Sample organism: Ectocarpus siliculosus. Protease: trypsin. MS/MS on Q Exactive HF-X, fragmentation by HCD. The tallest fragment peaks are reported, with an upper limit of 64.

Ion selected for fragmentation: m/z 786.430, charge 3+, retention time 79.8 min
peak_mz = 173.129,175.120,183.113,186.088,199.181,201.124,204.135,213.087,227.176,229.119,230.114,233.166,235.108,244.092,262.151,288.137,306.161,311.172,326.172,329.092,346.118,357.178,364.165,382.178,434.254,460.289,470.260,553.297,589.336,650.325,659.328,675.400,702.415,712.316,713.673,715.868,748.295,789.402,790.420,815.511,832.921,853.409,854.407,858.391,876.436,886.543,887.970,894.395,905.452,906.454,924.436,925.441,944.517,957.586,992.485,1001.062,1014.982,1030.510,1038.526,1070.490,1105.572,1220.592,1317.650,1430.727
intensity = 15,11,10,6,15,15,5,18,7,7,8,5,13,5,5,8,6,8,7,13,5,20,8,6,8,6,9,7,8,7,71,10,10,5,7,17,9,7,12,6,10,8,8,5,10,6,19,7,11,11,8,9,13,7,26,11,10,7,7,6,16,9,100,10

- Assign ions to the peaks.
  y2 204.135, y5 460.289, y6 589.336, y7 702.415, y8 815.511, y9 886.543, y10 957.586, y18++ 887.970, y19++ 944.517, y20++ 1001.062, b2 229.119, b3 357.178, b4 470.260, a2 201.124

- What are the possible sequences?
    LDQLIADM[+15.9949]AGKDIAALIEAGKGK (confident)

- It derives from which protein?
  60S acidic ribosomal protein P2 (Esi_0080_0071, D7G7B6), residues 32 to 54.

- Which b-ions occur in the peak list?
  b2, b3 and b4.

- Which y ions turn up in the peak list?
  y2, y5, y6, y7, y8, y9, y10, y18, y19 and y20.